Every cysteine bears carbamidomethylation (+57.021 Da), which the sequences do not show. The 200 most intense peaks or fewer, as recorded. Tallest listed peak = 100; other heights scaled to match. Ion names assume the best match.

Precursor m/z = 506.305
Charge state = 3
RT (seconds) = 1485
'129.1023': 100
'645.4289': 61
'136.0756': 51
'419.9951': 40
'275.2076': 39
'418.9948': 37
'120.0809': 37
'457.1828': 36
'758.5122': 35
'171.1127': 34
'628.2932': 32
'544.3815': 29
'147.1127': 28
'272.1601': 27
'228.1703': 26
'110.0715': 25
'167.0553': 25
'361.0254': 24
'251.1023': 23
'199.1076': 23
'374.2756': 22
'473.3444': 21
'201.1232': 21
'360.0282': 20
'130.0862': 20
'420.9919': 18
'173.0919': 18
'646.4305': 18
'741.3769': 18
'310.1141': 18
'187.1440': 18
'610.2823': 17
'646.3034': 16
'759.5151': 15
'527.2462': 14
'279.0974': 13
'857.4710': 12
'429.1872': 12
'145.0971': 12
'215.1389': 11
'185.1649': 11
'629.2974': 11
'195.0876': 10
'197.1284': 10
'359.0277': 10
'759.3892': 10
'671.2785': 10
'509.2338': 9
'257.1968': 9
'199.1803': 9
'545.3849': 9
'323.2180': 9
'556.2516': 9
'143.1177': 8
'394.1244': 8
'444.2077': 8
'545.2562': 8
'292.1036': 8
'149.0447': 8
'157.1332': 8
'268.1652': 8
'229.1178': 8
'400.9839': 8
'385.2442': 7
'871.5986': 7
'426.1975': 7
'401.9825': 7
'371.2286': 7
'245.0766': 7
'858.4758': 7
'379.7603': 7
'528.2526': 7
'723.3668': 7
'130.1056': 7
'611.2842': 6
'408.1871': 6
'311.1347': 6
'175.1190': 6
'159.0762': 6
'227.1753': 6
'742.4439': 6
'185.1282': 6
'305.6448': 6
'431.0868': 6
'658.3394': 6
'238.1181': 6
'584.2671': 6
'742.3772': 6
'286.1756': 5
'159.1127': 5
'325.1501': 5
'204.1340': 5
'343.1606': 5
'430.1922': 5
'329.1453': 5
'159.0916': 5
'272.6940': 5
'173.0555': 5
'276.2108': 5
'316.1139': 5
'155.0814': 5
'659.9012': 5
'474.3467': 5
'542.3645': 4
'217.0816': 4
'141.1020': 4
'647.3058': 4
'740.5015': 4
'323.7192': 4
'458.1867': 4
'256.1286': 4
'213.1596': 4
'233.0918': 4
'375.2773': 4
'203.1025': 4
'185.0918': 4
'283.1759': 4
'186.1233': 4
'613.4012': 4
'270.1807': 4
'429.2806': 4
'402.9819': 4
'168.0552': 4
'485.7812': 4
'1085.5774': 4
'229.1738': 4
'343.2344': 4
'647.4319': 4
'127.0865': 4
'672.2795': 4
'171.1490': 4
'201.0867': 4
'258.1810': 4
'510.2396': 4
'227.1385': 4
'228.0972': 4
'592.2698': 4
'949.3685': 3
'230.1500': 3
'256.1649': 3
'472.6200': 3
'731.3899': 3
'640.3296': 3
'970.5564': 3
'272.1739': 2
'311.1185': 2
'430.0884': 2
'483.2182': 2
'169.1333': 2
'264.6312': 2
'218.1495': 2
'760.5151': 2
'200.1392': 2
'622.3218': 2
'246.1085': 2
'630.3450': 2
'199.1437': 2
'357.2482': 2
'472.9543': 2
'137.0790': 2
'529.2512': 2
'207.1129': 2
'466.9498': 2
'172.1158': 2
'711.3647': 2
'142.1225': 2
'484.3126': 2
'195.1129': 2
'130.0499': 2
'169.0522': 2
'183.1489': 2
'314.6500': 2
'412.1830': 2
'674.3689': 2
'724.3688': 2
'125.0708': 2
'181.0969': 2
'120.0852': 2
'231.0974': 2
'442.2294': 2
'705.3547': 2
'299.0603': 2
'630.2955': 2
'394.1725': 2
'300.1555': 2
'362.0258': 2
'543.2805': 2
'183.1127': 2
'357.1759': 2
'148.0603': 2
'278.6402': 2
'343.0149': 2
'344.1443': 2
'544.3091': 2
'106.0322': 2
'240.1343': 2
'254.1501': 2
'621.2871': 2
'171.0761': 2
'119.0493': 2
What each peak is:
129.1023 y1-H2O
130.0862 y1-NH3
130.1056 y1-H2O isotope
147.1127 y1
171.1127 a2
172.1158 a2 isotope
181.0969 b2-H2O
199.1076 b2
228.0972 int. TGS-H2O
238.1181 int. PTG-H2O
246.1085 int. TGS
256.1286 int. PTG
257.1968 y2-H2O
258.1810 y2-NH3
268.1652 int. LTA-H2O
270.1807 int. AVV
272.1601 a3
272.6940 y5++
275.2076 y2
276.2108 y2 isotope
286.1756 int. LTA
300.1555 b3
323.2180 y6++
323.7192 y6++ isotope
343.1606 int. PTGS
357.1759 b4
357.2482 y3-NH3
371.2286 int. TAVV
374.2756 y3
375.2773 y3 isotope
379.7603 y7++
385.2442 int. LTAV
426.1975 b5-H2O
444.2077 b5
472.6200 y14+++
472.9543 y14+++ isotope
473.3444 y4
474.3467 y4 isotope
527.2462 b6-H2O
528.2526 b6-H2O isotope
529.2512 b6-H2O 2nd isotope
544.3815 y5
545.2562 b6
545.3849 y5 isotope
628.2932 b7-H2O
629.2974 b7-H2O isotope
630.2955 b7-H2O 2nd isotope
645.4289 y6
646.3034 b7
646.4305 y6 isotope
647.3058 b7 isotope
647.4319 y6 2nd isotope
659.9012 y13++
731.3899 a8
740.5015 y7-H2O
741.3769 b8-H2O
742.3772 b8-H2O isotope
758.5122 y7
759.3892 b8
759.5151 y7 isotope
760.5151 y7 2nd isotope
871.5986 y8
Best match: TPTGSTTILTAVVKK
Posterior probability: 98%
Mods: none
Calculated monoisotopic mass: 1515.8872 Da
Explained intensity: 44%
Cleavages seen: 14 of 14
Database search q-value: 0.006
Protein: Glyceraldehyde-3-phosphate dehydrogenase (gap, C7GDN3)
Residues: 239-253
Peptide ends: one end was not made by the enzyme

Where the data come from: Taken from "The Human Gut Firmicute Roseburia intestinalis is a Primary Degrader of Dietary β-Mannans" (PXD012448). Material from Roseburia intestinalis L1-82 was analysed. Recorded for this sample: strain: L1-82; genome: PRJNA30005; medium: YCFA with 0.5% glucose; time: mid-exponential phase. Proteins were digested with trypsin. Acquired on Q Exactive with HCD.